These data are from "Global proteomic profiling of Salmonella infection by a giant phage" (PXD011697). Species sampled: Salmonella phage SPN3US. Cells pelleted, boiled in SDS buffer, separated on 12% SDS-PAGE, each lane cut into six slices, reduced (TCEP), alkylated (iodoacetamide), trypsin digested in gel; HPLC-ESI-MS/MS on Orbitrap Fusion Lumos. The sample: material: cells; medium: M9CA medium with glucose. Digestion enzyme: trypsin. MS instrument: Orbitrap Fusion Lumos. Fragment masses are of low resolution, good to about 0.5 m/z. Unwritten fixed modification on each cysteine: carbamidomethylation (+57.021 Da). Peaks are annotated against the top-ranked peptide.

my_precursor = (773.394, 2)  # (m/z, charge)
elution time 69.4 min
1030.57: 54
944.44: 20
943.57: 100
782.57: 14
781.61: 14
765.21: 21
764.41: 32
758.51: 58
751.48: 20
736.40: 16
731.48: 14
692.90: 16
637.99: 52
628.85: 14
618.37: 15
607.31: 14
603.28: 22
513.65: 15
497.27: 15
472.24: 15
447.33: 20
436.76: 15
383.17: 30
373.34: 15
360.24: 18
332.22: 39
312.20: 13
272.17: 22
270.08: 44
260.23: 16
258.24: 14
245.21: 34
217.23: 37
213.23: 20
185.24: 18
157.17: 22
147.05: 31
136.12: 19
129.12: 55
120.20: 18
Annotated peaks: y1 = 147.05 | y5 = 618.37 | y6 = 731.48 | y8 = 943.57 | y8(2+) = 472.24 | y9 = 1030.57 | y11(2+) = 637.99 | b2 = 157.17 | b3 = 272.17 | b6 = 603.28 | y2-NH3 = 258.24 | y11-H2O(2+) = 628.85 | a2 = 129.12 | p-H2O(2+) = 764.41 | imm. F = 120.20 | y8+i = 944.44
Plausible peptides: {"GVDPFSPDLTLEQK": "firm"}
PTMs: none | Calculated mass: 1544.7722 Da | Cleavages seen: 7 of 13 | Protein's organism: Salmonella phage | Neutral mass: 1544.773 Da | Stretches of unproven order: G1-V2, P4-F5, P7-D8, T10-Q13